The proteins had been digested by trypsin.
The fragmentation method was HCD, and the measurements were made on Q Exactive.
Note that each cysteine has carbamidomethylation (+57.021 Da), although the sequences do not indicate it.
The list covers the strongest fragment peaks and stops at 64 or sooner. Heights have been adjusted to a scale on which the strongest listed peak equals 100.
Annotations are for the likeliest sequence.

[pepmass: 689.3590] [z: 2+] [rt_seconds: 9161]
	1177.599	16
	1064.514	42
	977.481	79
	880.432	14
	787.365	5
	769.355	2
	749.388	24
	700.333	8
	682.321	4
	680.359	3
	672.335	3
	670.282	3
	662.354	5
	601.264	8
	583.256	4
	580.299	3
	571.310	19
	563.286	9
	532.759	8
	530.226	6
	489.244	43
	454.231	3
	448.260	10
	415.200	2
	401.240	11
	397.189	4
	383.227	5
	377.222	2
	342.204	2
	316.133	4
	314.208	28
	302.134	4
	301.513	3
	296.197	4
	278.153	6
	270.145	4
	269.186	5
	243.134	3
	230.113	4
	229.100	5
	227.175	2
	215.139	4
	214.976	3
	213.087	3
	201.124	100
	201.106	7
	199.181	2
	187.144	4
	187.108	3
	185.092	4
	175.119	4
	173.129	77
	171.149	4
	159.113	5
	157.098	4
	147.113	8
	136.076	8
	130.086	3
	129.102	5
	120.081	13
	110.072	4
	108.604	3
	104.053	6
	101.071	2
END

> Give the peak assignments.
y(1): 147.113
y(2): 278.153
y(3): 377.222
y(4): 448.260
y(5): 563.286
y(6): 662.354
y(7): 749.388
y(8): 880.432
y(9): 977.481
y(9)²⁺: 489.244
y(10): 1064.514
y(10)²⁺: 532.759
y(11): 1177.599
b(2): 201.124
b(3): 314.208
b(4): 401.240
y(1)-H2O: 129.102
y(1)-NH3: 130.086
y(11)-H2O²⁺: 580.299
b(3)-H2O: 296.197
b(4)-H2O: 383.227
a(2): 173.129
parent-H2O²⁺: 680.359
internal SP-CO: 157.098
internal SV-CO: 159.113
internal SP: 185.092
internal SV: 187.108
internal LL-CO: 199.181
internal PM-CO: 201.106
internal LL: 227.175
internal PM: 229.100
internal SVD: 302.134
internal SPM: 316.133
internal PMSV: 415.200
internal PMSVD: 530.226
internal PMSVDA: 601.264
imm. M: 104.053

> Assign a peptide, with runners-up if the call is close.
SLLSPMSVDAVMK
P(correct): 99%

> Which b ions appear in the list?
b2, b3 and b4.

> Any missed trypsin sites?
It has none.

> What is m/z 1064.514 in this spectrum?
The peak at m/z 1064.514 is y(10): the last 10 residues (SPMSVDAVMK), charge 1+.

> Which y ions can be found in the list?
y1, y2, y3, y4, y5, y6, y7, y8, y9, y10 and y11.